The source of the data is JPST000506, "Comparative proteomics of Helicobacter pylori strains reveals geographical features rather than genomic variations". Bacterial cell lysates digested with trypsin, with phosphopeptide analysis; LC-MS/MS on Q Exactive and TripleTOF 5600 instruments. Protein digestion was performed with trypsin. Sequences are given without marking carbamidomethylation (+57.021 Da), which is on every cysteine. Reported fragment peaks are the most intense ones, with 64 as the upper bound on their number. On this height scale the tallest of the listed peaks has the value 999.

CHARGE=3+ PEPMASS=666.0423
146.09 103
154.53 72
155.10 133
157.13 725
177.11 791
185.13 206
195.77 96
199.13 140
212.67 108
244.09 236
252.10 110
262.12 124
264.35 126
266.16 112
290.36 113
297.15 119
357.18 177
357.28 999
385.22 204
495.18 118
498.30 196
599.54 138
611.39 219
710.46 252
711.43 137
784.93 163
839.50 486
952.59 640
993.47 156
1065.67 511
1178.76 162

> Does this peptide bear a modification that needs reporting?
No, none.

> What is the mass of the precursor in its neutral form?
1995.105 Da, found by subtracting 1.00728 from the m/z and multiplying the difference by 3.

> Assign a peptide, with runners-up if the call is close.
- ALENFNELLIEVILTHK, probability 99%

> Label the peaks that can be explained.
y3 = 385.22; y4 = 498.30; y5 = 611.39; y6 = 710.46; y7 = 839.50; y8 = 952.59; y9 = 1065.67; y10 = 1178.76; y12²⁺ = 711.43; b2 = 185.13; y2-H2O = 266.16; a2 = 157.13; internal-EN = 244.09; internal-NF = 262.12; internal-LEN = 357.18

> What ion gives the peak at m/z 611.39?
The signal at m/z 611.39 is annotated y5: the last 5 residues (ILTHK), charge 1+.

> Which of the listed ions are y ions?
y3, y4, y5, y6, y7, y8, y9, y10 and y12.

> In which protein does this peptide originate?
Formyltetrahydrofolate deformylase (purU, A0AB37UX49, Helicobacter pylori), residues 77 to 93 (not unique: other genes encoding it, 1).